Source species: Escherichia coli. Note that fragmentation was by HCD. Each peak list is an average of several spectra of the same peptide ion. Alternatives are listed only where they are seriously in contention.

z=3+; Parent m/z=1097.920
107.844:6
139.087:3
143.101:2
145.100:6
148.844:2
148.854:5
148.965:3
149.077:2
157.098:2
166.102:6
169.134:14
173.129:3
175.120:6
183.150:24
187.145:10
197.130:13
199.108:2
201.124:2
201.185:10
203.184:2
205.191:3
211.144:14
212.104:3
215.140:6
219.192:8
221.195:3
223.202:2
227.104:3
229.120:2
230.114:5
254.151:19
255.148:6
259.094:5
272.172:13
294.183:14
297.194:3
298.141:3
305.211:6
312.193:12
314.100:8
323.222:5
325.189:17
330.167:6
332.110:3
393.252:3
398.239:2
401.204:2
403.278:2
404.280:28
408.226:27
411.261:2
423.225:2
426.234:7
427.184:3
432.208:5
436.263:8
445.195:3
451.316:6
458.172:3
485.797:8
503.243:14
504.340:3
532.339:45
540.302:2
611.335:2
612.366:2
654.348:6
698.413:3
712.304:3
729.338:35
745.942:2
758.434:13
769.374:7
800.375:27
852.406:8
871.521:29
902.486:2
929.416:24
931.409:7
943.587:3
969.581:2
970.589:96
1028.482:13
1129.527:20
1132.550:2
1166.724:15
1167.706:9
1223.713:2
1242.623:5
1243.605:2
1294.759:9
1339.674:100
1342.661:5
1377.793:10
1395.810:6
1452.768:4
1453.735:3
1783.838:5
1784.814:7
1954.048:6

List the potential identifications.
1) [+304.2054]-VQPEIVPVGATIDDTLPITVEAPEAC[+57.0215]PR (confident)

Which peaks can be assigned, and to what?
157.098 [VG internal], 169.134 [VP-CO internal], 173.129 [TV-CO internal], 175.120 [y1], 183.150 [LP-CO internal], 187.145 [TI-CO internal], 197.130 [VP internal], 199.108 [PE-CO internal], 201.124 [TV internal], 211.144 [LP internal], 212.104 [GAT-H2O internal], 215.140 [TI internal], 227.104 [PE internal], 229.120 [ID internal], 230.114 [GAT internal], 254.151 [PVG internal], 255.148 [y2-NH3], 272.172 [y2], 294.183 [TLP-H2O internal], 298.141 [EAP internal], 305.211 [cleaved tag], 312.193 [TLP internal], 314.100 [DDT-H2O internal], 325.189 [PVGA internal], 330.167 [TID internal], 332.110 [DDT internal], 401.204 [ATID internal], 404.280 [b1], 411.261 [PITV internal], 426.234 [PVGAT internal], 427.184 [EAPE internal], 432.208 [y3], 445.195 [TIDD internal], 458.172 [PEAC[+57.0215] internal], 503.243 [y4], 504.340 [a2], 532.339 [b2], 540.302 [PITVE internal], 611.335 [PITVEA internal], 612.366 [b3-NH3], 712.304 [y6-NH3], 729.338 [y6], 758.434 [b4], 800.375 [y7], 871.521 [b5], 929.416 [y8], 970.589 [b6], 1028.482 [y9], 1129.527 [y10], 1166.724 [b8], 1223.713 [b9], 1242.623 [y11], 1294.759 [b10], 1339.674 [y12], 1377.793 [b11-H2O], 1395.810 [b11], 1452.768 [y13], 1783.838 [y16], 1784.814 [y16 iso1]